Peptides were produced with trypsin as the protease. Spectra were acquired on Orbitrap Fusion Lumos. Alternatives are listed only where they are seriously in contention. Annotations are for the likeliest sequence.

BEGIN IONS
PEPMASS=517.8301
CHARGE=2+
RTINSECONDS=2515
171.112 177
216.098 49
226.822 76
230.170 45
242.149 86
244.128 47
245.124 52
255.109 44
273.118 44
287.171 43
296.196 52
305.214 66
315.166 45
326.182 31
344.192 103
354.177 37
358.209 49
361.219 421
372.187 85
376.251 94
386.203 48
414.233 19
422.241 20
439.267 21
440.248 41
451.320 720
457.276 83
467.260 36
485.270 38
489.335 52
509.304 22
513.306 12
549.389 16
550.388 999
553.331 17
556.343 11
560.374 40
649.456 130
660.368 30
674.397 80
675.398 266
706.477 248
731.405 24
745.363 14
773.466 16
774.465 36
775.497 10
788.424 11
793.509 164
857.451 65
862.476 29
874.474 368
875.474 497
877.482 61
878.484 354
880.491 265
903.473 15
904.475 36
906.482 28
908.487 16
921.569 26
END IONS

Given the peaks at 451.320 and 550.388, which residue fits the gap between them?
The two peaks differ by 99.068; this matches valine (V), residue mass 99.068.

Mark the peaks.
171.112 b2+; 216.098 internal GAS; 242.149 b3+; 244.128 internal SGV; 273.118 internal GASG; 305.214 tag ion; 315.166 internal ASGV; 358.209 a5+; 386.203 b5+; 451.320 y1+; 457.276 a6+; 467.260 b6-H2O+; 485.270 b6+; 550.388 y2+; 649.456 y3+; 706.477 y4+; 775.497 y5-H2O+; 793.509 y5+; 921.569 y7+

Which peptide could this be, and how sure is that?
LGASGVVK[+304.2071]
Est. probability: 0.99

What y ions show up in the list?
y1, y2, y3, y4, y5 and y7.

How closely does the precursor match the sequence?
Error 0.0 ppm vs. calculated m/z 517.8301.

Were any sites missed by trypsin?
The peptide contains none.